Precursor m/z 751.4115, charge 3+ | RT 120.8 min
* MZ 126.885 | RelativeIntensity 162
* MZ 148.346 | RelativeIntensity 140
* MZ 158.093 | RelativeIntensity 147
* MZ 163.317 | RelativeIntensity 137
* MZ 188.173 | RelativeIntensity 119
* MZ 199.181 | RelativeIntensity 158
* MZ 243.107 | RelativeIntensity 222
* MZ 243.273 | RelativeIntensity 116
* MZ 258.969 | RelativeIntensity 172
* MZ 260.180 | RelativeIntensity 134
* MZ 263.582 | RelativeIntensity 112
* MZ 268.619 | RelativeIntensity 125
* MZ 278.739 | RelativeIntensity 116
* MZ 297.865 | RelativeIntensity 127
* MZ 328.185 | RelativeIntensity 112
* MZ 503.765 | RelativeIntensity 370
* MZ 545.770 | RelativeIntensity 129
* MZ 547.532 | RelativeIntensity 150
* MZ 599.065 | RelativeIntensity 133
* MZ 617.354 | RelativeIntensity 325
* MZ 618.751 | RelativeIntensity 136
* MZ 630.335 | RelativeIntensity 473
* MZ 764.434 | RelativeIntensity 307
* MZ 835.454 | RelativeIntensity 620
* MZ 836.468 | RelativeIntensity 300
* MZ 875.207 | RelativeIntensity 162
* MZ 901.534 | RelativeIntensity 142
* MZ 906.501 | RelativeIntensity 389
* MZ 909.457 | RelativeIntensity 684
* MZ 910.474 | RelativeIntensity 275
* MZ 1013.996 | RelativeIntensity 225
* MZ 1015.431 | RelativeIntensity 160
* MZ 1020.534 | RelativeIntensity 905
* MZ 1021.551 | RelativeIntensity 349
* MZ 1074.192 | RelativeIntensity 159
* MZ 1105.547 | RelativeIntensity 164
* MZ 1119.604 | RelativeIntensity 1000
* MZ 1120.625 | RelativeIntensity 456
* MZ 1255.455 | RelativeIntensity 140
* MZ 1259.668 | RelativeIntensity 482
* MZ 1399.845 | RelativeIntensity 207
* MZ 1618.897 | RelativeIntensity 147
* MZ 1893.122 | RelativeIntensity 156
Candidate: IIVHTDTEPLINAAFLKEK(+100.02) (confidence 60%); alternatively IIVHTDTEPLINAAFLK(+100.02)EK (confidence 30%)
Too few site-determining ions to place the modification firmly.
Protein: Flavohemoprotein (YHB1, P39676); Neutral mass: 2251.213 Da
Fragment assignments (top candidate):
a_2+	199.18
b_9++	503.77
y_4+	617.35
y_5+	764.43
y_6+	835.45
y_7+	906.50
b_8+	909.46
y_8+	1020.53
b_10+	1119.60

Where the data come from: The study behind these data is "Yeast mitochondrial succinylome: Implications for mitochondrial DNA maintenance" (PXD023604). Sample organism: Saccharomyces cerevisiae. Experimental condition: material: mitochondria (mitoplasts); genotype: wild type; extract: anti-succinyllysine enrichment. Proteins were proteolysed with trypsin. Mass spectrometer LTQ Orbitrap Elite, fragmentation HCD.